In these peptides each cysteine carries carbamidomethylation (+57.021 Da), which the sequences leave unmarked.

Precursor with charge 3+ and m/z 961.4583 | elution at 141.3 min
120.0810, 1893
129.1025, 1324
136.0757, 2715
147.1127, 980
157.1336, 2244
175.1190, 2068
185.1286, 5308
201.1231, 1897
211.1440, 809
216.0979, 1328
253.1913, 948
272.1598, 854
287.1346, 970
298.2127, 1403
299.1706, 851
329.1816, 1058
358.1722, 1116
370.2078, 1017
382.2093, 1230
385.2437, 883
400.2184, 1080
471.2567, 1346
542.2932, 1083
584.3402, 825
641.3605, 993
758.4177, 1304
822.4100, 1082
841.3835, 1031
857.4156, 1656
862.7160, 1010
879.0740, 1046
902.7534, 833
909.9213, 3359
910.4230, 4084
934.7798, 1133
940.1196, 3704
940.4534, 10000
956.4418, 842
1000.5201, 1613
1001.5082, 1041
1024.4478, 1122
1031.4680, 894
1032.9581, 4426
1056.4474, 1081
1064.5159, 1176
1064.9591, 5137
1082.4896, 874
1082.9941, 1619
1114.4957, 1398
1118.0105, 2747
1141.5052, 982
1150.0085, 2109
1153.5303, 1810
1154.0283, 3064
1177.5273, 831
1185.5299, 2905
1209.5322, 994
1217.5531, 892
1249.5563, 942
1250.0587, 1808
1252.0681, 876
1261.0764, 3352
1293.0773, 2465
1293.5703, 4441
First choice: LAISQAAVPFIYGNYGDQNAM[Oxidation]ASGITR with a potassium ion in place of a proton (+37.956 Da) (unlocalised)
Confidence in the match: doubtful
Could also be: LAISQAAVPFIYGNYGDQNAM[Oxidation]ASGLTR + a potassium ion in place of a proton (+37.956 Da) (site open) - doubtful
Measured neutral mass: 2881.353 Da
Fragment assignments (top candidate): [(175.12, "y1"), (822.41, "y8"), (1064.52, "y10"), (1064.96, "y19^2"), (1114.50, "y20^2"), (1150.01, "y21^2"), (1185.53, "y22^2"), (1249.56, "y23^2"), (1293.08, "y24^2"), (185.13, "b2"), (298.21, "b3"), (385.24, "b4"), (584.34, "b6"), (758.42, "y8-64"), (1000.52, "y10-64"), (1032.96, "y19-64^2"), (1056.45, "y19-17^2"), (1082.49, "y20-64^2"), (1118.01, "y21-64^2"), (1141.51, "y21-17^2"), (1153.53, "y22-64^2"), (1261.08, "y24-64^2"), (157.13, "a2"), (940.12, "precursor-64^3"), (216.10, "int. ASG"), (272.16, "int. AIS"), (287.13, "int. SQA"), (329.18, "int. ISQ"), (358.17, "int. SQAA"), (370.21, "int. QAAV"), (400.22, "int. AISQ"), (120.08, "imm(F)"), (136.08, "imm(Y)"), (940.45, "precursor-64^3 M+1"), (1082.99, "y20-64^2 M+1"), (1154.03, "y22-64^2 M+1"), (1250.06, "y23^2 M+1"), (1293.57, "y24^2 M+1")]

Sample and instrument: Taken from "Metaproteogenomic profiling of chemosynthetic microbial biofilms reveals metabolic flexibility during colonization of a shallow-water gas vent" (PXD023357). For digestion, trypsin was used.